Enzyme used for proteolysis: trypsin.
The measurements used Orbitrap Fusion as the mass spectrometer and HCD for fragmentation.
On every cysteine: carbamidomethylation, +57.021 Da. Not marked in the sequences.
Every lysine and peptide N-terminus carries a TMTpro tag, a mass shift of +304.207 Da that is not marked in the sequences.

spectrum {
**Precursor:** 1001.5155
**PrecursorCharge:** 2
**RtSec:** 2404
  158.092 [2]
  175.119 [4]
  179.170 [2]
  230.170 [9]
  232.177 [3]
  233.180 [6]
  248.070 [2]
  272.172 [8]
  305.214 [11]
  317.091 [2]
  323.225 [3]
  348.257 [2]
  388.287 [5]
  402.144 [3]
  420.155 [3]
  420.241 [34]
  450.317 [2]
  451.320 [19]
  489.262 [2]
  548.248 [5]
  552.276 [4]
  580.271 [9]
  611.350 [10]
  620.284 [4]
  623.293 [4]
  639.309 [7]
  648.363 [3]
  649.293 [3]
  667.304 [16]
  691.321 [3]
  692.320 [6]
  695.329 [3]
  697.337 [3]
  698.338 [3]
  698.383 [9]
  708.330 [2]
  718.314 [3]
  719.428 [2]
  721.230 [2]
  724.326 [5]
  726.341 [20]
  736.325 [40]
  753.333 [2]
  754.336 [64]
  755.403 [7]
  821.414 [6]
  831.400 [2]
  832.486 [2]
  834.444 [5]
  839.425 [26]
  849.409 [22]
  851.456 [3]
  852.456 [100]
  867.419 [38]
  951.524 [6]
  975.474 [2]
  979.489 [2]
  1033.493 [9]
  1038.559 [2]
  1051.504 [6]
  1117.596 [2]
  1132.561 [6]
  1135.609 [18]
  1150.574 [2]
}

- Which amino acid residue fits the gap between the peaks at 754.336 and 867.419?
  Gap: 113.083 | Match: leucine or isoleucine (L/I) | Residue mass: 113.084

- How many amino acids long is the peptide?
  A total of 13 residues.

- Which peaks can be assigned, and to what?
  y1 +K 451.320; y2 +C 611.350; y3 +S 698.383; y4 +G 755.403; y5 +P 852.456; y6 +V 951.524; y7 +S 1038.559; y8 +P 1135.609; b1 +D 420.241; b2 +C 580.271; b3 +S 667.304; b4 +S 754.336; b5 +I 867.419; b7 +PS 1051.504; b8 +V 1150.574; y5-H2O 834.444; y8-H2O 1117.596; b3-H2O 649.293; b4-H2O 736.325; b5-H2O 849.409; b7-H2O 1033.493; b8-H2O 1132.561; a2 552.276; a3 639.309; a4 726.341; a5 839.425; int. CS 248.070; int. PGSC 402.144; whole tag 305.214

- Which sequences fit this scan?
  DCSSIPSVPGSCK
Estimated probability: 0.99

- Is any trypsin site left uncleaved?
  Zero.

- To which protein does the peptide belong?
  receptor protein-tyrosine kinase (Ephb2, F1MAJ0), residues 208 to 220 (other genes whose proteins hold it: 1).

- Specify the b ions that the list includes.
  b1, b2, b3, b4, b5, b7 and b8.

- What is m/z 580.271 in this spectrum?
  You are looking at b2 at m/z 580.271, which corresponds to the first 2 residues (DC), charge 1+.